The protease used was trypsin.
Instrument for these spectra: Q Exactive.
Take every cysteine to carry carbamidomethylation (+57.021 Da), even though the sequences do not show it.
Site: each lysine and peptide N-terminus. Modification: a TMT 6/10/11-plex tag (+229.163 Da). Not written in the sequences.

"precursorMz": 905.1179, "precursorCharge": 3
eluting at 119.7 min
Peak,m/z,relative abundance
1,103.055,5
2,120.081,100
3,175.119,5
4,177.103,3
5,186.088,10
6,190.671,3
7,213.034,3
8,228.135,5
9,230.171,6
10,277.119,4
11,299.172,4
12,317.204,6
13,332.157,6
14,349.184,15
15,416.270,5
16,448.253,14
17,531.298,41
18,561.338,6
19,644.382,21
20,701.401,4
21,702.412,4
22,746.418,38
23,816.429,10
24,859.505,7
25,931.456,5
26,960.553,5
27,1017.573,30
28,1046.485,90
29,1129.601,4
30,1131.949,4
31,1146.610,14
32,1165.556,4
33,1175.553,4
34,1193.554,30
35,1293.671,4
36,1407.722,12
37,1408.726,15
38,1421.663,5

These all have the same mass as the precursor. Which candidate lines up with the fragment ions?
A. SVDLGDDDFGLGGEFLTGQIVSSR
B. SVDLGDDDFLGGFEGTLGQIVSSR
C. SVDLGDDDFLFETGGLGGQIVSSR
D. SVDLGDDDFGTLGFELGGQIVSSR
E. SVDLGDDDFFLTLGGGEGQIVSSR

B, SVDLGDDDFLGGFEGTLGQIVSSR.

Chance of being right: 0.99
Peak labels:
- 175.119: y1
- 349.184: y3
- 448.253: y4
- 561.338: y5
- 746.418: y7
- 859.505: y8
- 960.553: y9
- 1017.573: y10
- 1146.610: y11
- 1293.671: y12
- 1407.722: y14
- 317.204: b1
- 416.270: b2
- 531.298: b3
- 644.382: b4
- 701.401: b5
- 816.429: b6
- 931.456: b7
- 1046.485: b8
- 1193.554: b9
- 332.157: y3-NH3
- 1129.601: y11-NH3
- 1175.553: b9-H2O
- 1165.556: a9
- 186.088: int(GQ)
- 228.135: int(LGG)
- 277.119: int(FE)
- 299.172: int(LGQ)
- 120.081: immonium F
- 230.171: whole tag
- 1408.726: y14 13C